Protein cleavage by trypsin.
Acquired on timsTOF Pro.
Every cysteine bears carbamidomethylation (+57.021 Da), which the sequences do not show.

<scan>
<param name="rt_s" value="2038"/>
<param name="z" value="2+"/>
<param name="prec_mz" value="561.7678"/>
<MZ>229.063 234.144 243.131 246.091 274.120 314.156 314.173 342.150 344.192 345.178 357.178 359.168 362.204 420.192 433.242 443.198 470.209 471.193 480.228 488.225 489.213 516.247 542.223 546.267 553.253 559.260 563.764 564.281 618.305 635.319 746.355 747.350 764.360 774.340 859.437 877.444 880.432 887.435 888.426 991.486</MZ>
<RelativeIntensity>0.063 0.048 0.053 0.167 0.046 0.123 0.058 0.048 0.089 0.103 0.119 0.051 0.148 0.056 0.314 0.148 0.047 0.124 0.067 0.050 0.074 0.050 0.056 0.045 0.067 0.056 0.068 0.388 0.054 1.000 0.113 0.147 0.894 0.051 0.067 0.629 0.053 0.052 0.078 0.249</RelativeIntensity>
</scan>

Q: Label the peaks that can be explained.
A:
* 234.144 = y2
* 362.204 = y3
* 433.242 = y4
* 564.281 = y5
* 635.319 = y6
* 764.360 = y7
* 877.444 = y8
* 991.486 = y9
* 246.091 = b2
* 559.260 = b5
* 344.192 = y3-H2O
* 345.178 = y3-NH3
* 546.267 = y5-H2O
* 746.355 = y7-H2O
* 859.437 = y8-H2O
* 229.063 = b2-NH3
* 342.150 = b3-NH3
* 470.209 = b4-H2O
* 471.193 = b4-NH3
* 542.223 = b5-NH3
* 553.253 = precursor-NH3^2
* 274.120 = int. AMA
* 314.173 = int. LEA
* 357.178 = int. NLE

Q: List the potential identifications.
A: MNLEAMAQSK
Match probability: 99%
Lower-ranked matches: none in contention

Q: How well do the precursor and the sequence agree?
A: The m/z should be 561.7677 in theory, so the error is +0.1 ppm.

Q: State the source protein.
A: beta-N-acetylhexosaminidase (XAT740_LOCUS10990, A0A814DNE8, Adineta ricciae), residues 1219 to 1228 (other genes whose proteins hold it: 2).

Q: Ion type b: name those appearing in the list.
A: b2 and b5.